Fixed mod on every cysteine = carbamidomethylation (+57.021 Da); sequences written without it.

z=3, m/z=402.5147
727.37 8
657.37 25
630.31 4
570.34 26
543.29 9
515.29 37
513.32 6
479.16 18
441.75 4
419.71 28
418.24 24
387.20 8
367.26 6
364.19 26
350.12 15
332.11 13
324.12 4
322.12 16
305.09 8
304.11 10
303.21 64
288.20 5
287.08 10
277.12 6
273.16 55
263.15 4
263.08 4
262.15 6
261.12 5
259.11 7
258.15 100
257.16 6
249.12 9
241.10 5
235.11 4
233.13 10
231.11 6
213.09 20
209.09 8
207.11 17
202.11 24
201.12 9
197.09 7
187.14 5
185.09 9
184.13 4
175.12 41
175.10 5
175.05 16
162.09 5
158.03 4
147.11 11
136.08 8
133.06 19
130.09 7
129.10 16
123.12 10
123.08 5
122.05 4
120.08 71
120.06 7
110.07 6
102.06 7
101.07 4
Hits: {"[Acetyl]-CFEPDPDKR": 0.99}
PTMs: acetylation on the N-terminus; Monoisotopic mass: 1204.5183 Da; Precursor mass error: +3.3 ppm; Explained intensity: 56%; Organism: Homo sapiens; Observed mass: 1204.522 Da
Matched peaks: 175.12 is y1 +R, 303.21 is y2 +K, 418.24 is y3 +D, 515.29 is y4 +P, 258.15 is y4 2+, 630.31 is y5 +D, 727.37 is y6 +P, 364.19 is y6 2+, 350.12 is b2 +[Acetyl]-CF, 479.16 is b3 +E, 419.71 is y7-H2O 2+, 332.11 is b2-H2O, 175.05 is a1, 322.12 is a2, 185.09 is internal-PD-CO, 213.09 is internal-PD, 249.12 is internal-FE-CO, 277.12 is internal-FE, 102.06 is imm. E, 120.08 is imm. F

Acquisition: Sample source (organism): Homo sapiens. Experimental condition: tag: FLAG. Enzyme: trypsin. Ions fragmented via HCD.